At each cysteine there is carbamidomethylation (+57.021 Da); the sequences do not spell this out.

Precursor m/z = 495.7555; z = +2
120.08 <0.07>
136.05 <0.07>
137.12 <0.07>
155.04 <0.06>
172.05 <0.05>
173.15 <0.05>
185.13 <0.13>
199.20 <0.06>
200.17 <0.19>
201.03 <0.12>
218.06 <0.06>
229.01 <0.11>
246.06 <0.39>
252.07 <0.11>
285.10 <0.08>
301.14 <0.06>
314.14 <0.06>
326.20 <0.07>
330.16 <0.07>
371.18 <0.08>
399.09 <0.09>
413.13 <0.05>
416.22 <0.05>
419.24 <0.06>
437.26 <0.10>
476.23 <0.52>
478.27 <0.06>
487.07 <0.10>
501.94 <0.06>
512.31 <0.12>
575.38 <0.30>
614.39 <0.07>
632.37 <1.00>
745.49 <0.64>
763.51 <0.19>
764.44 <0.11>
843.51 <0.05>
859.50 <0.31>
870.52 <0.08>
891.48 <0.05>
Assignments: 185.13 (y1 +R[+10.0083]), 419.24 (y3 +AY), 476.23 (y4 +G), 575.38 (y5 +V), 632.37 (y6 +G), 745.49 (y7 +L), 859.50 (y8 +N), 246.06 (b2 +MN), 416.22 (b4 +LG), 330.16 (y2-H2O), 614.39 (y6-H2O), 229.01 (b2-NH3), 218.06 (a2), 487.07 (prec-H2O²⁺), 136.05 (imm(Y))
Top candidate: MNLGVGAYR[+10.0083] (firm, 99%)
Monoisotopic mass: 989.4992 Da; Precursor error: -2.8 ppm; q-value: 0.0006; Protein match: Aspartate aminotransferase, mitochondrial (GOT2, P00505); Residues: 60-68; Observed mass: 989.496 Da; Stretches of unproven order: A7-Y8

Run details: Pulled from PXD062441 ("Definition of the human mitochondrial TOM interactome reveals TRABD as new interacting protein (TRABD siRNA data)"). The sample derives from Homo sapiens. Recorded for this sample: strain: HEK293 Flp-In T-REx; material: whole cell lysate; medium: SILAC DMEM high glucose with 10% dialyzed FBS; time: 72 h after siRNA transfection; silac mix: TRABD siRNA versus non-targeting siRNA. The proteins underwent trypsin digestion. Tandem mass spectra were obtained on Orbitrap Ascend by means of HCD fragmentation. Fragment m/z values are accurate only to about 0.5.